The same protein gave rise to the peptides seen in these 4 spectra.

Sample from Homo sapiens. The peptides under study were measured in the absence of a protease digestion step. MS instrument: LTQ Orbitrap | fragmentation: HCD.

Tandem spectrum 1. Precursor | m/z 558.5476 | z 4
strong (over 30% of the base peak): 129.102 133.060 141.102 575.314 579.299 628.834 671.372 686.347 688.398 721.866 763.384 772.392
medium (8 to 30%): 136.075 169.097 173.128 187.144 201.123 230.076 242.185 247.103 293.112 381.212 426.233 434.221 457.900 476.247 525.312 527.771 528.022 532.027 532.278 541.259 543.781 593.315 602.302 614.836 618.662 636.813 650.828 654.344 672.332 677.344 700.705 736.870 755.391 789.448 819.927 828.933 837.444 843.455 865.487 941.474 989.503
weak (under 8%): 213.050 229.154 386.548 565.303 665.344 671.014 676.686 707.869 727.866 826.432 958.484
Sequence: APSLRPKDYEVDATLKSLNN
Certainty: confident
Next best: none
Fragment matches: 133.06 y1, 136.08 Imm-Y, 141.10 a2, 169.10 b2, 173.13 internal SL-CO, 201.12 internal SL, 230.08 y2-NH3, 242.19 internal LK, 247.10 y2, 293.11 internal YE, 457.90 b12+++, 525.31 b5, 575.31 y5, 579.30 b10++, 628.83 b11++, 671.37 y6-NH3, 677.34 b12-H2O++, 686.35 b12++, 688.40 y6, 721.87 b13++, 763.38 b14-H2O++, 772.39 b14++, 789.45 y7, 819.93 b15-H2O++, 828.93 b15++, 843.46 y8-NH3, 865.49 b8, 958.48 y9-NH3

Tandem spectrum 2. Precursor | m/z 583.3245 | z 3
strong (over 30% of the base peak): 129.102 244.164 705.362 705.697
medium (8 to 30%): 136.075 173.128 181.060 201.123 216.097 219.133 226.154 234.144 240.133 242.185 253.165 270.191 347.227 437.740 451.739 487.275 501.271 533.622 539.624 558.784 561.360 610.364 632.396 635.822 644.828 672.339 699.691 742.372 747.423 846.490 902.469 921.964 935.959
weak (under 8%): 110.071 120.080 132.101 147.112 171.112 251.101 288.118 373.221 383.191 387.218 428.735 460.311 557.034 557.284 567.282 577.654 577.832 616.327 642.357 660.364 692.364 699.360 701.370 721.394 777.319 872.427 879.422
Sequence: LRPKDYEVDATLKSL
Certainty: confident
Next best: none
Fragment matches: 132.10 y1, 136.08 Imm-Y, 201.12 y2-H2O, 219.13 y2, 253.17 b2-NH3, 270.19 b2, 288.12 internal DAT, 347.23 y3, 387.22 b6++, 451.74 b7++, 460.31 y4, 501.27 b8++, 558.78 b9++, 561.36 y5, 610.36 b5, 632.40 y6, 635.82 b11-H2O++, 644.83 b11++, 692.36 b12-H2O++, 701.37 b12++, 747.42 y7, 846.49 y8, 902.47 b7

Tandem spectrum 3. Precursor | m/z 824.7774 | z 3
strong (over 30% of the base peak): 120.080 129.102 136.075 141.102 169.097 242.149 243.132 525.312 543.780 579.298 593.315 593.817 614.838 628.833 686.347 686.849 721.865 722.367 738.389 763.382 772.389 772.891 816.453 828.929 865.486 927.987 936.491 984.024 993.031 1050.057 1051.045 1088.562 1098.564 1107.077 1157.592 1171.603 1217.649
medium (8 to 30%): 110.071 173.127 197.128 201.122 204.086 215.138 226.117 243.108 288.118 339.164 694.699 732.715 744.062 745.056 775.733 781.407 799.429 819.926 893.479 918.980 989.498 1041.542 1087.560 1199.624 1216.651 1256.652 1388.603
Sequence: APSLRPKDYEVDATLKSLNNQI
Certainty: confident
Next best: none
Fragment matches: 136.08 Imm-Y, 141.10 a2, 169.10 b2, 173.13 internal SL-CO, 197.13 internal TL-H2O, 201.12 internal SL, 215.14 internal TL, 242.15 y2-H2O, 243.11 internal NQ, 243.13 y2-NH3, 288.12 internal DAT, 525.31 b5, 579.30 b10++, 628.83 b11++, 686.35 b12++, 686.85 b12++ M+1, 721.87 b13++, 722.37 b13++ M+1, 763.38 b14-H2O++, 772.39 b14++, 772.89 b14++ M+1, 799.43 y7-NH3, 816.45 y7, 819.93 b15-H2O++, 828.93 b15++, 865.49 b8, 927.99 b17-NH3++, 936.49 b17++, 984.02 b18-H2O++, 993.03 b18++, 1041.54 b19-NH3++, 1050.06 b19++, 1098.56 b20-NH3++, 1107.08 b20++, 1157.59 b10, 1199.62 y11-NH3, 1216.65 y11, 1256.65 b11

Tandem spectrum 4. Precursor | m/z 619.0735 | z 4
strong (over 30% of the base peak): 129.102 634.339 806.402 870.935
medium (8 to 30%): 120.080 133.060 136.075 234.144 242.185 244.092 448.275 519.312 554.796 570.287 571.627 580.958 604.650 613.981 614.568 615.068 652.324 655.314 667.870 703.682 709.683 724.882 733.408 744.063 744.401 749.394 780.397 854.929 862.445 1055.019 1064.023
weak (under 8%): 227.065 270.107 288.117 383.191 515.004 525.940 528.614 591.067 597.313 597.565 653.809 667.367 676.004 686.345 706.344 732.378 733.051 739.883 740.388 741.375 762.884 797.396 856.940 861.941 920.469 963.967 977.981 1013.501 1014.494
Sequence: DQPRSAPSLRPKDYEVDATLKS
Certainty: confident
Next best: none
Fragment matches: 136.08 Imm-Y, 227.07 b2-NH3, 234.14 y2, 242.19 internal LK, 244.09 b2, 270.11 internal DAT-H2O, 288.12 internal DAT, 448.28 y4, 519.31 y5, 554.80 b10++, 580.96 b15+++, 613.98 b16+++, 614.57 p-H2O++++, 634.34 y6, 652.32 b17+++, 655.31 b6, 667.37 b12++, 667.87 b12++ M+1, 676.00 b18+++, 709.68 b19+++, 724.88 b13++, 733.41 y7, 744.06 y20+++, 744.40 y20+++ M+1, 862.45 y8, 870.94 b15++, 920.47 b16++, 977.98 b17++, 1013.50 b18++, 1055.02 b19-H2O++, 1064.02 b19++

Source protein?
Collagen alpha-2(I) chain (COL1A2, P08123).

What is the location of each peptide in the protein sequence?
DQPRSAPSLRPKDYEVDATLKS (1120-1141), APSLRPKDYEVDATLKSLNN (1125-1144), APSLRPKDYEVDATLKSLNNQI (1125-1146), LRPKDYEVDATLKSL (1128-1142).

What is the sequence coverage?
27 of 1366 residues (2%).